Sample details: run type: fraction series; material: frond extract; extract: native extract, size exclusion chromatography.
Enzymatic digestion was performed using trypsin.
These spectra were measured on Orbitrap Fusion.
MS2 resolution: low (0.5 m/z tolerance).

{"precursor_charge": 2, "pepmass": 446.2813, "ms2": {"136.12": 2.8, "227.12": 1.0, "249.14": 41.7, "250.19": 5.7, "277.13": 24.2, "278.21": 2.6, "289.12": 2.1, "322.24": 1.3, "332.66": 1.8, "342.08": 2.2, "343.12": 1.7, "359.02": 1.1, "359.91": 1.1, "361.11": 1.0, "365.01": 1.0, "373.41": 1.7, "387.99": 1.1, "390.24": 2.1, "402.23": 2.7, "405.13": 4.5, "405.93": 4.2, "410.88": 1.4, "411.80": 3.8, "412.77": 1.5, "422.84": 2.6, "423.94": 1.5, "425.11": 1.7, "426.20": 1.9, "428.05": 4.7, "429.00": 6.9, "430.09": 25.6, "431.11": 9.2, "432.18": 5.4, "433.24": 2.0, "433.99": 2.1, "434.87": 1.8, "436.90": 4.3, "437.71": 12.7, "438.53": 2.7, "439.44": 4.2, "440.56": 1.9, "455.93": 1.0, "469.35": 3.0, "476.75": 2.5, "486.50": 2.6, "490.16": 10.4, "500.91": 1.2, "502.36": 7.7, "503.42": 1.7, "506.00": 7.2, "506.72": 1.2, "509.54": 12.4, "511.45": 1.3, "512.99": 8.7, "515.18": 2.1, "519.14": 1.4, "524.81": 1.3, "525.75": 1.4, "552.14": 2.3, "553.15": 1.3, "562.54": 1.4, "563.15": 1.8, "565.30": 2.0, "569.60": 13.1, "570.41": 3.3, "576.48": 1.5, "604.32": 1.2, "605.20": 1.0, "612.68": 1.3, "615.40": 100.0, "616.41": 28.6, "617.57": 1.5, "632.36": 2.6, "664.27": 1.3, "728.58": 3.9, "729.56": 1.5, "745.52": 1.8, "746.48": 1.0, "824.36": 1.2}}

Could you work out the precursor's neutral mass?
That works out to 890.548 Da: (m/z − 1.00728) × 2.

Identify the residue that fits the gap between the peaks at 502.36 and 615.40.
The match is leucine or isoleucine (L/I): gap 113.04, residue mass 113.08.

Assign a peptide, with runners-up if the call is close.
YILELLK (prob. 98%)

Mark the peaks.
502.36 [y4], 615.40 [y5], 728.58 [y6], 277.13 [b2], 390.24 [b3], 632.36 [b5], 249.14 [a2], 503.42 [y4 M+1], 616.41 [y5 M+1], 729.56 [y6 M+1]

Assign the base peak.
m/z 615.40 is y5: the last 5 residues (LELLK), charge 1+.

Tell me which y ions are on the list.
y4, y5 and y6.

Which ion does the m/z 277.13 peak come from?
Peak at m/z 277.13, assigned b2: the first 2 residues (YI), charge 1+.